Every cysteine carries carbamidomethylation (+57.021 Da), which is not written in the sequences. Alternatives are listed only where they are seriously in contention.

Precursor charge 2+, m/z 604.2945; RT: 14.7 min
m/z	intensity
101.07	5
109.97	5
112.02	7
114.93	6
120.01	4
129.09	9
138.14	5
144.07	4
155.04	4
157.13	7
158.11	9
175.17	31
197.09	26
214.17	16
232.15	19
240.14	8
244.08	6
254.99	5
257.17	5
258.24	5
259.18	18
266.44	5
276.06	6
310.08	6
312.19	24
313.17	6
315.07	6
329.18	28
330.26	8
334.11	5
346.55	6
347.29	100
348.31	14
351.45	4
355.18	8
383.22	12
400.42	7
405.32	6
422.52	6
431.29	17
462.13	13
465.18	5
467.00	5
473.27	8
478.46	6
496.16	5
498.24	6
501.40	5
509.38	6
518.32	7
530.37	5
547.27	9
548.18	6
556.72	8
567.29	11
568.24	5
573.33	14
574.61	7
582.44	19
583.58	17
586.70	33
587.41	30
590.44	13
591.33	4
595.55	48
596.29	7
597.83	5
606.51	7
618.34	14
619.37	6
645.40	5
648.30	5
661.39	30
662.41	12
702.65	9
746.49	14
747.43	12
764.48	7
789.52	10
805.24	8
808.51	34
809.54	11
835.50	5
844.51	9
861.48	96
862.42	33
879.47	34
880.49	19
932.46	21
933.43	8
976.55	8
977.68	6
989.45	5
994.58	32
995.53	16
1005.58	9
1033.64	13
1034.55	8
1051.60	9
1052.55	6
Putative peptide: GRDAFAQDATR
P(correct): 99%
Modifications: none | Elemental formula: C49H78N18O18 | Monoisotopic mass: 1206.5741 Da | Error: +0.2 ppm | Share of listed intensity explained: 61% | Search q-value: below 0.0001 | Protein: Uncharacterized protein (TGME49_235380, S8EZW4) | Observed mass: 1206.574 Da
Annotated peaks: y_3 at 347.29 | b_8 at 861.48 | parent-H2O²⁺ at 595.55 | y_8 at 879.47 | y_7 at 808.51 | b_8 isotope at 862.42 | y_9 at 994.58 | y_1 at 175.17 | y_6 at 661.39 | b_3 at 329.18 | b_2-NH3 at 197.09 | b_3-NH3 at 312.19 | b_9 at 932.46 | y_8 isotope at 880.49 | y_2-NH3 at 259.18 | b_8²⁺ or y_8-H2O²⁺ at 431.29 | y_9 isotope at 995.53 | b_2 at 214.17 | b_6 at 618.34 | y_5-NH3 at 573.33 | b_7 at 746.49 | b_10 at 1033.64 | y_4 at 462.13 | y_5 at 590.44 | y_6 isotope at 662.41 | b_4-NH3 at 383.22 | y_7 isotope at 809.54 | y_1-NH3 at 158.11 | b_5 at 547.27 | b_10 isotope at 1034.55 | b_9 isotope at 933.43 | y_1-H2O at 157.13 | b_6 isotope at 619.37 | y_2 at 276.06 | b_5-NH3 at 530.37 | y_5 isotope at 591.33

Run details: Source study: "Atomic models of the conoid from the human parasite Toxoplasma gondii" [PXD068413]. Sample species: Toxoplasma gondii. Proteins were digested with trypsin. Acquired on Orbitrap Eclipse. MS2 resolution: low (0.5 m/z tolerance).